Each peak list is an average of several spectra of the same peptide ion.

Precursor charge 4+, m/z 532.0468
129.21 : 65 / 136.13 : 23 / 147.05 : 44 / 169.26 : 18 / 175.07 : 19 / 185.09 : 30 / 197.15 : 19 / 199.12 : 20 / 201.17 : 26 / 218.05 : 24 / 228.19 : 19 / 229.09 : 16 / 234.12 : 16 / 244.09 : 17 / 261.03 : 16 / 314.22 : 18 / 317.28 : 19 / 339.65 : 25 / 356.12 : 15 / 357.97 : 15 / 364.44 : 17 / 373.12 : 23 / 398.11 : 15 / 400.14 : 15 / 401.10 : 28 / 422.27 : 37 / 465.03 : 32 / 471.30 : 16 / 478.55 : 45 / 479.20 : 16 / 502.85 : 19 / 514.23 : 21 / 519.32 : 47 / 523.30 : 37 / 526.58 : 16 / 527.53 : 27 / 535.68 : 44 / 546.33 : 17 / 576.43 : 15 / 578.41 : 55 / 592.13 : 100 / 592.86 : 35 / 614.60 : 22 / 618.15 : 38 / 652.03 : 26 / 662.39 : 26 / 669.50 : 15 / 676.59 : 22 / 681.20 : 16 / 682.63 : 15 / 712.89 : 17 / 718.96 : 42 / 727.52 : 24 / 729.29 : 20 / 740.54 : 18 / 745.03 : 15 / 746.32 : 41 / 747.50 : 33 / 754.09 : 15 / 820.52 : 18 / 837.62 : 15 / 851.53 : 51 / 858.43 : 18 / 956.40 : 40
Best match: KVPPEPVHADIPVGAVSDVKA
How sure: almost certain
Lower-ranked matches: nothing close
Theoretical neutral mass: 2124.1579 Da; Order not fixed by the main ion series: K1-V2, E5-A9, P12-V13, S17-D18, K20-A21
Annotation: 218.05 y2; 228.19 b2; 317.28 y3; 422.27 b4; 478.55 b9^2; 519.32 y5; 535.68 b10^2; 592.13 b11^2; 618.15 y6; 718.96 b14^2; 729.29 y8-NH3 or b7-H2O; 746.32 y8

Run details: The sample was prepared from Escherichia coli. Ions fragmented via HCD. Fragment m/z values are accurate only to about 0.5.